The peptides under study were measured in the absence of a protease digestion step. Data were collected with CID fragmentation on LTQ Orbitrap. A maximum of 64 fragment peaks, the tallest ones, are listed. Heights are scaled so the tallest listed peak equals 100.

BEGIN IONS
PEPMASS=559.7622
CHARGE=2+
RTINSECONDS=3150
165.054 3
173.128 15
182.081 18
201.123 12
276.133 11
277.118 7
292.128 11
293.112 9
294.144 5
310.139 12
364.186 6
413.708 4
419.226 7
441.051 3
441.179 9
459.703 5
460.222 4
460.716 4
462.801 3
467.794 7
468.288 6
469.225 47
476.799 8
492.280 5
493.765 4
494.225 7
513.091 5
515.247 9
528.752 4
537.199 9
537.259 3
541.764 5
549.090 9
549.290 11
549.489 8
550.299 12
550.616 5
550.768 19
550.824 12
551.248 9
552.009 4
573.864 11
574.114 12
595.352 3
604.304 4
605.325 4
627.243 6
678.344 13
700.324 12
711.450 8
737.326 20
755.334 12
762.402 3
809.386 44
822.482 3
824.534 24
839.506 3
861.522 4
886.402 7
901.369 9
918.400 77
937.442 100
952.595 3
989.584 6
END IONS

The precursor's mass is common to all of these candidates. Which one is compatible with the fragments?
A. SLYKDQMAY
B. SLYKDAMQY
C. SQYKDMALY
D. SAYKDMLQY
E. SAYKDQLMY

B fits best. Matches among the b and y ions: 10 for A, 14 for B, 3 for C, 5 for D and 3 for E.

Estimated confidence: 99%
Ion assignments: 173.128: a(2), 182.081: y(1), 201.123: b(2), 292.128: y(2)-H2O, 293.112: y(2)-NH3, 310.139: y(2), 364.186: b(3), 441.179: y(3), 459.703: y(7)²⁺, 460.222: b(8)-H2O²⁺, 460.716: b(8)-NH3²⁺, 469.225: b(8)²⁺, 492.280: b(4), 551.248: precursor-NH3²⁺, 627.243: y(5), 678.344: b(6), 737.326: y(6)-H2O, 755.334: y(6), 809.386: b(7), 901.369: y(7)-NH3, 918.400: y(7), 937.442: b(8)